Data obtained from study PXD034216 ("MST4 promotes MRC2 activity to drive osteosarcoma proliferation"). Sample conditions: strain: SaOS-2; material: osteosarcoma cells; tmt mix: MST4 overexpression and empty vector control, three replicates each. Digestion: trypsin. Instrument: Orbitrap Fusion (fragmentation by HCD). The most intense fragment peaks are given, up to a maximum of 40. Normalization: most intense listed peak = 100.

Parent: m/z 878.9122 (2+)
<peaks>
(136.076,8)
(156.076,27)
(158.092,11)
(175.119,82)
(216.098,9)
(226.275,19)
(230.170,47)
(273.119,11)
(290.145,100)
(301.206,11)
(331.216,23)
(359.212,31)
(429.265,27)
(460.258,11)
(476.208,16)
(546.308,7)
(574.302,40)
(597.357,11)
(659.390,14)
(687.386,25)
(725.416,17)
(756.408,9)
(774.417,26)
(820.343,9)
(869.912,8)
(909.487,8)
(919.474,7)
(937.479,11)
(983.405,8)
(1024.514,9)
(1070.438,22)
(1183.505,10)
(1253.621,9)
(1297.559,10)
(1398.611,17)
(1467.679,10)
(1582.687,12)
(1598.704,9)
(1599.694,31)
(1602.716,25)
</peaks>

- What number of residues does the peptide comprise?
  Length: 13 residues.

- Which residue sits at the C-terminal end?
  Arginine, R.

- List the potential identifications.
  #1 (+229.16)-ETNISYSQEADDR (confident)

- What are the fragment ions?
  Imm-Y (136.076); y1-NH3 (158.092); y1 (175.119); int TN (216.098); cleaved tag (230.170); y2-NH3 (273.119); y2 (290.145); a1 (331.216); b1 (359.212); b2 (460.258); y4 (476.208); a3 (546.308); b3 (574.302); a4 (659.390); b4 (687.386); b5-H2O (756.408); b5 (774.417); y7 (820.343); p-H2O²⁺ (869.912); a6 (909.487); b6-H2O (919.474); b6 (937.479); y8 (983.405); b7 (1024.514); y9 (1070.438); y11 (1297.559); y12 (1398.611); b11 (1467.679)